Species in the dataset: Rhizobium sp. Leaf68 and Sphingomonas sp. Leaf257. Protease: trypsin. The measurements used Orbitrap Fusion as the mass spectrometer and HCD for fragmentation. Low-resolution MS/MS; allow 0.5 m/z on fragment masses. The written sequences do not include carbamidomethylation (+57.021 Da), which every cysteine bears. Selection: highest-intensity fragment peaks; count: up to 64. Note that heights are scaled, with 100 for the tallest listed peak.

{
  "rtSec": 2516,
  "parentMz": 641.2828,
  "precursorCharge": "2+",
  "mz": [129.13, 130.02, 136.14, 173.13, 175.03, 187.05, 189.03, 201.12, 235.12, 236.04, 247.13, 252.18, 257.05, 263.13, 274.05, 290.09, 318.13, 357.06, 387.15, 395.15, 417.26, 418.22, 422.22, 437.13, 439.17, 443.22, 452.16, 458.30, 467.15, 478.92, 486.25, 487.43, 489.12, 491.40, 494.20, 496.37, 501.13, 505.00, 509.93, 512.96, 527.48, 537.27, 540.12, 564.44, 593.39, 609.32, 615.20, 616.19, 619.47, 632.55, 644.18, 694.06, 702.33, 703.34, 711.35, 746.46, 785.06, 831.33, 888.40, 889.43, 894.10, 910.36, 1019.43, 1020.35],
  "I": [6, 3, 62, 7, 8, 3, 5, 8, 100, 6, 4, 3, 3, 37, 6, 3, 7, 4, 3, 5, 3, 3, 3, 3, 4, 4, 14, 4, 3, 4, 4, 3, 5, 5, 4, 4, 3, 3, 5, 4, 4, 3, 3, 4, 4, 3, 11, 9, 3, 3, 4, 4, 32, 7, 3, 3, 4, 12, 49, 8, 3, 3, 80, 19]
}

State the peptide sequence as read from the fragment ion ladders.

For the precursor at m/z 641.2828 in charge state 2+, the neutral mass is 1280.551 Da.

y fragments, read from the C-terminus, starting with one water and one proton (19.018):
y1 175.03: +156.01 = R
y3 395.15: +220.12 = maybe G + Y; order not shown
y4 452.16: +57.01 = G
y5 615.20: +163.04 = Y
y6 702.33: +87.13 = S
y7 831.33: +129.00 = E
y8 888.40: +57.07 = G
y9 1019.43: +131.03 = M
Remaining mass between the last y ion and MH+: 262.13 = maybe D + F, or D + M(+15.99), or M + M, or V + Y; order not shown

From these steps alone: <262.13>MGESYG<220.12>R.

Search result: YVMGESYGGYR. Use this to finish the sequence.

- YV: calculated 262.132, observed 262.13
- GY: calculated 220.085, observed 220.12
Whole peptide: calculated 1280.550 Da, measured 1280.551.

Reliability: confident
Marked peaks: a2 at 235.12, y9 at 1019.43, y8 at 888.40, b2 at 263.13, y6 at 702.33, y9 isotope at 1020.35, y4 at 452.16, y7 at 831.33, y5 at 615.20, y8 isotope at 889.43, y1 at 175.03, y6 isotope at 703.34, y3 at 395.15